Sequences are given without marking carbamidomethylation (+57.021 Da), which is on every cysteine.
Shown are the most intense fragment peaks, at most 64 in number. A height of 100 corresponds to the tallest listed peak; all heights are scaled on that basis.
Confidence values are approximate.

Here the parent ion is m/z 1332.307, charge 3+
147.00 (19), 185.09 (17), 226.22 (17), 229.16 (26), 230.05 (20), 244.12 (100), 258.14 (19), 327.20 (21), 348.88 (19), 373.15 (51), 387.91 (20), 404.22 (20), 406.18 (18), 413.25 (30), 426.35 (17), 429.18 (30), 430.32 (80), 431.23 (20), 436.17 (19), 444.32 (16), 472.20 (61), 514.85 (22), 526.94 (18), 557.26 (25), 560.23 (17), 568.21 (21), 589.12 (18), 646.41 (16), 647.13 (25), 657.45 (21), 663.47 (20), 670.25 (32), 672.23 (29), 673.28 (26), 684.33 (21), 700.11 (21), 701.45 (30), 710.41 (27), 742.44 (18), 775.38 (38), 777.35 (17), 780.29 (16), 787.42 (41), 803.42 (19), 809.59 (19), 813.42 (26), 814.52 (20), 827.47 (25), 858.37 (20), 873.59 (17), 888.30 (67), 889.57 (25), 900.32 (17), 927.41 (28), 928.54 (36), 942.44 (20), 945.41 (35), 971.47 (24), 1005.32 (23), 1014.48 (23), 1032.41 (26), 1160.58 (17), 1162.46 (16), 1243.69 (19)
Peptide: VEEFAAQLGSSIVLPCDVAEDASIDAM(ox)FAELGNVWPK
Chance of being right: 90%
Monoisotopic mass: 3993.9016 Da; Backbone bonds with an ion: 13 of 36; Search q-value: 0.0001; Order taken from the database: V1-E2, E3-A6, S11-A19, E20-M27, F28-A29, L31-V34
Marked peaks:
147.00 19 y1
185.09 17 unknown
226.22 17 unknown
229.16 26 b2
230.05 20 unknown
244.12 100 y2
258.14 19 unknown
327.20 21 unknown
348.88 19 unknown
373.15 51 unknown
387.91 20 unknown
404.22 20 unknown
406.18 18 unknown
413.25 30 y3-NH3
426.35 17 unknown
429.18 30 unknown
430.32 80 y3
431.23 20 y3 13C
436.17 19 unknown
444.32 16 unknown
472.20 61 y8(2+)
514.85 22 unknown
526.94 18 unknown
557.26 25 unknown
560.23 17 unknown
568.21 21 unknown
589.12 18 unknown
646.41 16 unknown
647.13 25 b6
657.45 21 unknown
663.47 20 unknown
670.25 32 unknown
672.23 29 unknown
673.28 26 unknown
684.33 21 unknown
700.11 21 unknown
701.45 30 unknown
710.41 27 unknown
742.44 18 unknown
775.38 38 b7
777.35 17 unknown
780.29 16 unknown
787.42 41 unknown
803.42 19 unknown
809.59 19 unknown
813.42 26 y7
814.52 20 unknown
827.47 25 unknown
858.37 20 unknown
873.59 17 unknown
888.30 67 b8
889.57 25 unknown
900.32 17 unknown
927.41 28 b9-H2O
928.54 36 unknown
942.44 20 y8
945.41 35 b9
971.47 24 unknown
1005.32 23 y18(2+)
1014.48 23 b10-H2O
1032.41 26 b10
1160.58 17 y10
1162.46 16 unknown
1243.69 19 unknown

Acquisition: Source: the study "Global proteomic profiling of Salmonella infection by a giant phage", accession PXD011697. The sample is from Salmonella phage SPN3US. Recorded for this sample: material: cells; medium: M9CA medium with glucose. Digest: trypsin. The measurements were made on Orbitrap Fusion Lumos. MS2 resolution: low (0.5 m/z tolerance).